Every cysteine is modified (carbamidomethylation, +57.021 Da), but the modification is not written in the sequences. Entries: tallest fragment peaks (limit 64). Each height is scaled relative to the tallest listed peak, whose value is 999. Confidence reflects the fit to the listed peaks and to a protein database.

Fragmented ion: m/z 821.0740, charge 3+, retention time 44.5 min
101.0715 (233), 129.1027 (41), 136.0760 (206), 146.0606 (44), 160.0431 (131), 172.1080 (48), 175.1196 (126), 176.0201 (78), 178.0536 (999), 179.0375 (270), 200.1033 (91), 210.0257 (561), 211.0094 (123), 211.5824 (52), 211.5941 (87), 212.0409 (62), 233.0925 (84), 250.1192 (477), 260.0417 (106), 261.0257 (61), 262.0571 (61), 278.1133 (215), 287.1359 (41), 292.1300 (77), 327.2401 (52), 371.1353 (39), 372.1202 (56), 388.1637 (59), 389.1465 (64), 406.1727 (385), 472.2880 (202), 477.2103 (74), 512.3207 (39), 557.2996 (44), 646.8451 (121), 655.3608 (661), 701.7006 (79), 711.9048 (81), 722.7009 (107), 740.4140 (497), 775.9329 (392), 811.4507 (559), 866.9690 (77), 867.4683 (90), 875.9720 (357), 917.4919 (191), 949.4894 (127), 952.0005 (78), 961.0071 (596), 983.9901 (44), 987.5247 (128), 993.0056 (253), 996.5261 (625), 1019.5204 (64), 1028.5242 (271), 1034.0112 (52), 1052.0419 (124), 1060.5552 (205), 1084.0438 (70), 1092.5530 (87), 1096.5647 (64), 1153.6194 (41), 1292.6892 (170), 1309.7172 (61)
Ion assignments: y1 +R at 175.1196, y4 +PLS at 472.2880, y10++ at 557.2996, y12 +PV at 1309.7172, y12++ at 655.3608, y13++ +I at 711.9048, y14++ +G at 740.4140, y15++ +A at 775.9329, y16++ +A at 811.4507, y17++ +E at 875.9720, y18++ +M(+15.99) at 949.4894, y19++ +S at 993.0056, y20++ +A at 1028.5242, y21++ +Q at 1092.5530, b2 +NY at 278.1133, b3 +Q at 406.1727, b4 +A at 477.2103, y10-NH3 at 1096.5647, y12-NH3 at 1292.6892, y12-NH3++ at 646.8451, y17-H2O++ at 866.9690, y18-CH4SO++ at 917.4919, y19-CH4SO++ at 961.0071, y20-CH4SO++ at 996.5261, y20-H2O++ at 1019.5204, y21-CH4SO++ at 1060.5552, y21-NH3++ at 1084.0438, b3-H2O at 388.1637, b3-NH3 at 389.1465, a2 at 250.1192, internal QA-CO at 172.1080, internal QA at 200.1033, internal QAS at 287.1359, internal YQ at 292.1300, Imm-Q at 101.0715, Imm-Y at 136.0760, y17-H2O++ isotope at 867.4683
Rank 1: NYQASM(+15.99)EAAGIPVSFGGHRPLSR, confident
Formula: C106H165N33O33S | Monoisotopic mass: 2460.1968 Da | Share of listed intensity explained: 69% | Bonds covered: 13 of 22 | Source protein: Histone deacetylase 4 (HDAC4, P56524) | Protein positions: 607-629 | Observed mass: 2460.200 Da

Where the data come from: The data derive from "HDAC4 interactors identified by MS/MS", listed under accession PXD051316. Sample from Homo sapiens. Sample details: strain: SK-LMS-1; material: cell lysate; genotype: HDAC4-GFP expression; treatment: HDAC4-GFP pull-down (GFP-Trap beads); extract: immunoprecipitate, in-gel trypsin digest; method: nano LC-MS/MS, Top20 data-dependent acquisition. The protease used was trypsin. Fragmentation: HCD.